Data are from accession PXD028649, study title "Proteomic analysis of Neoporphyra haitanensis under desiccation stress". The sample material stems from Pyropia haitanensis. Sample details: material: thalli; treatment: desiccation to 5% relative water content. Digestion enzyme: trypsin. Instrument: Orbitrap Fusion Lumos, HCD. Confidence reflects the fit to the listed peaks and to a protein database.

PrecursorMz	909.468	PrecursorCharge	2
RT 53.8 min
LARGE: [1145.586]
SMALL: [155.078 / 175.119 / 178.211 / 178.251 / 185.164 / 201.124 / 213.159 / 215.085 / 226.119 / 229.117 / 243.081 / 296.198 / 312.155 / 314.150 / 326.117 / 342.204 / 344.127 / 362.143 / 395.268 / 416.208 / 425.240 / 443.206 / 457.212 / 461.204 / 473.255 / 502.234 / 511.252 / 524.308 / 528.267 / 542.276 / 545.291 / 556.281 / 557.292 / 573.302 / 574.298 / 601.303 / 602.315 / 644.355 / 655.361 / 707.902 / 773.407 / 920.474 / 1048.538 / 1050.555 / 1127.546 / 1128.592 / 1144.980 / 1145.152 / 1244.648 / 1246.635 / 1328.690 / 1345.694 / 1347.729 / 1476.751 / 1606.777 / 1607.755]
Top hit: LVEMTVPGAFEVPMAAR (secure, 99%)
Mods: none | Theoretical neutral mass: 1816.9216 Da | Bond coverage: 11 of 16 | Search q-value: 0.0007 | Protein: Uncharacterized protein (I4F81_002105, A0ACC3BNM2)
Annotated peaks: 1145.586: y11, 545.291: y5, 213.159: b2, 342.204: b3, 1244.648: y12, 344.127: int EMT-18, 556.281: b5-18, 185.164: a2, 644.355: y6, 1345.694: y13, 920.474: y8, 502.234: int PGAFE, 1048.538: y10, 601.303: int PGAFEV, 573.302: y11^2+, 175.119: y1, 574.298: b5, 773.407: y7, 528.267: y5-17, 457.212: int EVPM, 1127.546: y11-18, 1476.751: y14, 655.361: b6-18, 226.119: int PGA, 362.143: int EMT, 473.255: b4, 1328.690: y13-17, 201.124: int TV